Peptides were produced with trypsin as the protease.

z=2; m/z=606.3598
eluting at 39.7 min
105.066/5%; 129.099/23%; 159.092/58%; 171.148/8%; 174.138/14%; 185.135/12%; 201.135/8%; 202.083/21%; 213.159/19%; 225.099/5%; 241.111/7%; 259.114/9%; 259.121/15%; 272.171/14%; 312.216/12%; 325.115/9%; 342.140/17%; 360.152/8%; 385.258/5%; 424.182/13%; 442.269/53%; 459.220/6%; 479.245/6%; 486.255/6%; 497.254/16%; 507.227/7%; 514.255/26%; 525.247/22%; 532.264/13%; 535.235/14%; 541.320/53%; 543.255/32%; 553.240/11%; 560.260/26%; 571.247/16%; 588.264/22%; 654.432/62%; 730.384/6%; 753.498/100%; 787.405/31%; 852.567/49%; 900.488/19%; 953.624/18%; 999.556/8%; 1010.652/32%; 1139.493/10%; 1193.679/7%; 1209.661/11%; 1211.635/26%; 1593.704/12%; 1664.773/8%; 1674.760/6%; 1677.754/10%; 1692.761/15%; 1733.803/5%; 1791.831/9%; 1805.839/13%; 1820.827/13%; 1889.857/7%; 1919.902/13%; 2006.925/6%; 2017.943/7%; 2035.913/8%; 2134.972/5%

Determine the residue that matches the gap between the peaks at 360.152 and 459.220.
The spacing of 99.068 matches valine (V), whose residue mass is 99.068.

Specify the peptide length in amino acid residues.
Number of residues: 12.

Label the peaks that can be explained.
202.08	b2
272.17	y2
342.14	b4-H2O
360.15	b4
385.26	y3
442.27	y4
459.22	b5
654.43	y6
753.50	y7
852.57	y8
953.62	y9
1010.65	y10

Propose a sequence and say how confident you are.
SNGTVVLVGLPR
Match probability: 0.99

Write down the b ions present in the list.
b2, b4 and b5.

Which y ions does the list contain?
y2, y3, y4, y6, y7, y8, y9 and y10.

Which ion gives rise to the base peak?
The peak at m/z 753.498 belongs to y7, i.e. the last 7 residues (VLVGLPR), charge 1+.

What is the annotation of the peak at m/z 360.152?
It is b4 at m/z 360.152: the first 4 residues (SNGT), charge 1+.